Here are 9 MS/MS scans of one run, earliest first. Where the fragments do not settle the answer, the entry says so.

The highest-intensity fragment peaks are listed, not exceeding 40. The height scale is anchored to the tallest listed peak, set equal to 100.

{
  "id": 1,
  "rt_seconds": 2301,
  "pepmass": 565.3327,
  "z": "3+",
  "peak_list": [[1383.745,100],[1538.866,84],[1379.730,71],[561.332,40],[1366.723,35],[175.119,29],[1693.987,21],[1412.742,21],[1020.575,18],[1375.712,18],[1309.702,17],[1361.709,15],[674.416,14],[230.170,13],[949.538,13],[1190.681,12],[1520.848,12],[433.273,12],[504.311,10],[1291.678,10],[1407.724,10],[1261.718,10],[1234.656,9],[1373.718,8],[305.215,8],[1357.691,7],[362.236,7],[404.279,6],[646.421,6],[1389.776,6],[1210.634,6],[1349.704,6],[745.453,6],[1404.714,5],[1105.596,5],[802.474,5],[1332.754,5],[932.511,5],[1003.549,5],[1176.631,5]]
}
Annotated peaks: 175.12 y1 +R, 949.54 y6, 1020.58 y7 +A, 1190.68 y9 +GI, 1261.72 y10 +A, 1332.75 y11 +A, 362.24 b1 +(tmtpro)-G, 433.27 b2 +A, 504.31 b3 +A, 561.33 b4 +G, 674.42 b5 +I, 745.45 b6 +A, 802.47 b7 +G, 932.51 y6-NH3, 1003.55 y7-NH3, 646.42 a5, 1693.99 precursor, 305.22 whole tag
What it could be:
1) (tmtpro)-GAAGIAGP(ox)K(tmtpro)GDR (moderate)

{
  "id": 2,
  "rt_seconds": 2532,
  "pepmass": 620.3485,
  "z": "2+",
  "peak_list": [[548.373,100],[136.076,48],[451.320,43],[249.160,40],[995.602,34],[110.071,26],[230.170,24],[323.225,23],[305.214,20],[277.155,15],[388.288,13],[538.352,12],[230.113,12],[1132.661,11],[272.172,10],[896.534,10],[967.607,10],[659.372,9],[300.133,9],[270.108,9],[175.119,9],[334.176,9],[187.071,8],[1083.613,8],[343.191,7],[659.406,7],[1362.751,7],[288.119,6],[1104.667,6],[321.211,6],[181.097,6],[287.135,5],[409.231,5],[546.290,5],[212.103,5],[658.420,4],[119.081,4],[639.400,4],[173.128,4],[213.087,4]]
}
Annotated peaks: 451.32 y1 +K(tmtpro), 548.37 y2 +P, 277.16 b2 +YL, 334.18 b3 +G, 658.42 y3-H2O, 659.41 y3-NH3, 249.16 a2, 187.07 internal-GE, 212.10 internal-TQ-H2O, 230.11 internal-TQ, 270.11 internal-GET-H2O, 288.12 internal-GET, 136.08 immonium Y, 305.21 whole tag
What it could be:
1) YLGETQPK(tmtpro) (high)

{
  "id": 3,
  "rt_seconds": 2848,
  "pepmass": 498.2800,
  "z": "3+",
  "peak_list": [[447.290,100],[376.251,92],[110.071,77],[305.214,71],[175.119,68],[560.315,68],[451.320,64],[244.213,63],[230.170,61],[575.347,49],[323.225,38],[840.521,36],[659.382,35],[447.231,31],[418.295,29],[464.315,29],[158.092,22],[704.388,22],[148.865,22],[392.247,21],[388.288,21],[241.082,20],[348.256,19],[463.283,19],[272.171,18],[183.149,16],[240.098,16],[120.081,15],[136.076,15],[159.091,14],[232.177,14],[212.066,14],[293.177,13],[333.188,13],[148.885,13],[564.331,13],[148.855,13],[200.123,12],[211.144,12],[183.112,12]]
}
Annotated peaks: 175.12 y1 +R, 333.19 y3 +AS, 447.23 y4 +N, 560.32 y5 +L, 659.38 y6 +V, 376.25 b1 +(tmtpro)-A, 447.29 b2 +A, 575.35 b3 +Q, 704.39 b4 +E, 158.09 y1-NH3, 348.26 a1, 305.21 whole tag
What it could be:
1) (tmtpro)-AAQEQVLNASR isolated at M+2 (very high)

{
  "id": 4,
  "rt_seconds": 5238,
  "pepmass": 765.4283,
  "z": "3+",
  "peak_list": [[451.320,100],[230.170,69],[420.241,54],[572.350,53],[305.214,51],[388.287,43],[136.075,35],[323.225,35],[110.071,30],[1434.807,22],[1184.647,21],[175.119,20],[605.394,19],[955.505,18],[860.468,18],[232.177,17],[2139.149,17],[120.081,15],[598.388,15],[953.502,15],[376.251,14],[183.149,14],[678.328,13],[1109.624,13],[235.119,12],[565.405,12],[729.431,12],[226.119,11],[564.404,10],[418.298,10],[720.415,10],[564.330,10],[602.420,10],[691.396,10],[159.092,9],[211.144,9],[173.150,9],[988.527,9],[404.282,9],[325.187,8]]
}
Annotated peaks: 451.32 y1 +K(tmtpro), 598.39 y2 +F, 729.43 y3 +M, 860.47 y4 +M, 988.53 y5 +Q, 1184.65 y7 +PV, 420.24 b1 +(tmtpro)-N(deam), 678.33 b3 +EE, 1434.81 b7, 325.19 internal-PVQ, 691.40 internal-EEK(tmtpro), 120.08 immonium F, 305.21 whole tag
What it could be:
1) (tmtpro)-N(deam)EEK(tmtpro)PVQMMFK(tmtpro) (very high)

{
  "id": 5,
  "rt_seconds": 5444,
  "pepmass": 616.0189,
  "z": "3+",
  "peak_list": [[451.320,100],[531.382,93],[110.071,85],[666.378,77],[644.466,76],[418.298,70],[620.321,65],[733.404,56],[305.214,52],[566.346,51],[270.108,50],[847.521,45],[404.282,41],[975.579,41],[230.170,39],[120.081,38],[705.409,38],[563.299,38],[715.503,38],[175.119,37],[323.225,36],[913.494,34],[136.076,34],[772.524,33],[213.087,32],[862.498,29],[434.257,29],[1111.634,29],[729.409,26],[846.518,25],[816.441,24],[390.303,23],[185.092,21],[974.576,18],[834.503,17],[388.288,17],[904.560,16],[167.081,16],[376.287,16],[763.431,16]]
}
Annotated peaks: 175.12 y1 +R, 846.52 y7, 974.58 y8 +Q, 1111.63 y9 +H, 434.26 b1 +(tmtpro)-E, 563.30 b2 +E, 620.32 b3 +G, 733.40 b4 +I, 705.41 a4, 110.07 immonium H, 120.08 immonium F, 305.21 whole tag, 847.52 y7 M+1, 975.58 y8 M+1
What it could be:
1) (tmtpro)-EEGIHQGFQLLLR isolated at M+2 (very high)
Looks chimeric with: (tmtpro)-ILLAGC(cam)PSYDK(tmtpro) [z=3] - 451.32 y1, 531.38 b2, 566.35 y2, 644.47 b3, 715.50 b4, 729.41 y3, 772.52 b5, 816.44 y4, 913.49 y5

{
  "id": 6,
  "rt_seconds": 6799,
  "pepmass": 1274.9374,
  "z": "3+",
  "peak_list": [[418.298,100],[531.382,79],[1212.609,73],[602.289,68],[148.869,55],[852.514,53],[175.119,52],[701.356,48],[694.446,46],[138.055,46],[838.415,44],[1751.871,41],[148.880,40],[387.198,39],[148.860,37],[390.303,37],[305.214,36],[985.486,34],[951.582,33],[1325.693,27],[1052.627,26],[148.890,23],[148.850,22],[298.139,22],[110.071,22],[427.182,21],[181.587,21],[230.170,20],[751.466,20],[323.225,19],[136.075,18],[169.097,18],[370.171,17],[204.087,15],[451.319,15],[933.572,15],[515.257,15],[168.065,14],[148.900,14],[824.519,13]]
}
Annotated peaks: 175.12 y1 +R, 387.20 y3 +PD, 515.26 y4 +Q, 602.29 y5 +S, 701.36 y6 +V, 838.42 y7 +H, 985.49 y8 +F, 1212.61 y11 +GGL, 1325.69 y12 +L, 1751.87 y16, 418.30 b1 +(tmtpro)-L, 531.38 b2 +I, 694.45 b3 +Y, 751.47 b4 +G, 852.51 b5 +T, 951.58 b6 +V, 1052.63 b7 +T, 370.17 y3-NH3, 933.57 b6-H2O, 390.30 a1, 824.52 a5, 169.10 internal-PA, 298.14 internal-PAE, 427.18 internal-PAEE, 110.07 immonium H, 136.08 immonium Y, 305.21 whole tag
What it could be:
1) (tmtpro)-LIYGTVTEDNEDEDGDPAEELGGLFHVSQPDR isolated at M+1 (very high)

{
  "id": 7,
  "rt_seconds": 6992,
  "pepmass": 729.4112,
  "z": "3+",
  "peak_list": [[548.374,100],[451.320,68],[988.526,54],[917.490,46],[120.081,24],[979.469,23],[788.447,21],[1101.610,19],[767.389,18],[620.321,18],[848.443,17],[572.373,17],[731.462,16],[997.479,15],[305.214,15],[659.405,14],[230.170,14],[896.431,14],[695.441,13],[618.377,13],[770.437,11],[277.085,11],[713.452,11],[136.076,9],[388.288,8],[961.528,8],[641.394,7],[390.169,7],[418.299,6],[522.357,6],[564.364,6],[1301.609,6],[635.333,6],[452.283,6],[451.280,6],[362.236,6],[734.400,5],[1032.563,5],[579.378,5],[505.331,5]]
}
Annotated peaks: 451.32 y1 +K(tmtpro), 548.37 y2 +P, 695.44 y3 +F, 362.24 b1 +(tmtpro)-G, 572.37 b3 +PL, 659.41 b4 +S, 788.45 b5 +E, 917.49 b6 +E, 988.53 b7 +A, 1101.61 b8 +L, 641.39 b4-H2O, 770.44 b5-H2O, 277.09 internal-M(ox)E, 390.17 internal-LM(ox)E, 120.08 immonium F, 305.21 whole tag
What it could be:
1) (tmtpro)-GPLSEEALM(ox)ELFPK(tmtpro) isolated at M+1 (very high)

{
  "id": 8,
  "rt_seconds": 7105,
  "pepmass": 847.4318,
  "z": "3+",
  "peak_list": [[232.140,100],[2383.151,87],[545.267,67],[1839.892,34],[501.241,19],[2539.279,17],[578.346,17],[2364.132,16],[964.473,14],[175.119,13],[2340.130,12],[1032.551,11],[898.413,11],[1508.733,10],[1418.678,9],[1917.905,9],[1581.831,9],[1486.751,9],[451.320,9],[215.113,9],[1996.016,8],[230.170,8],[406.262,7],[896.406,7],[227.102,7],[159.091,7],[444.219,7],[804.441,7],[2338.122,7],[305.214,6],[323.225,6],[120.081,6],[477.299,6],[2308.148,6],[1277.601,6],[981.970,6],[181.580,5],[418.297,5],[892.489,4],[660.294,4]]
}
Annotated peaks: 175.12 y1 +R, 232.14 y2 +G, 1032.55 b14^2, 2308.15 b16 +ED, 215.11 y2-NH3, 477.30 a2, 2539.28 precursor, 305.21 whole tag
What it could be:
1) (tmtpro)-AESTEQEPSAPK(tmtpro)AEEDGR isolated at M+1 (low)

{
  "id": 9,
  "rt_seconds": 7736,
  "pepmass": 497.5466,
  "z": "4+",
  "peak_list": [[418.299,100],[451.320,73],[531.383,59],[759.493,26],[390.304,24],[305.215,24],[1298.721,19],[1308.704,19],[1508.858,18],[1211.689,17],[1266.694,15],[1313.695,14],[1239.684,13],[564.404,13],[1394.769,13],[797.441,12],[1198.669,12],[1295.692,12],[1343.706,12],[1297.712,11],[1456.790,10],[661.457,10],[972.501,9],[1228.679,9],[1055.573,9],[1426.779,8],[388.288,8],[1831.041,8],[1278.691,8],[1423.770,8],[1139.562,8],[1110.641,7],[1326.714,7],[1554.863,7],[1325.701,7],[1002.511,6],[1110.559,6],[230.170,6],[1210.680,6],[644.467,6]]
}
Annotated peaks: 451.32 y1 +K(tmtpro), 564.40 y2 +I, 661.46 y3 +P, 1002.51 y6 +SE(ca)S, 1228.68 y8 +LI, 1343.71 y9 +D, 1456.79 y10 +L, 418.30 b1 +(tmtpro)-I, 531.38 b2 +I, 644.47 b3 +L, 759.49 b4 +D, 1239.68 b8, 1326.71 b9 +S, 1423.77 b10 +P, 1325.70 y9-H2O, 1308.70 b9-H2O, 390.30 a1, 1211.69 a8, 1298.72 a9, 305.22 whole tag
What it could be:
1) (tmtpro)-IILDLISESPIK(tmtpro) plus a calcium ion in place of two protons (+37.947 Da), site not determined (high)

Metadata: The sample originates from Mus musculus. Recorded for this sample: material: chondrocytes; extract: total protein (unenriched); fraction: 07. Digest: trypsin. Acquisition instrument: Orbitrap Fusion Lumos.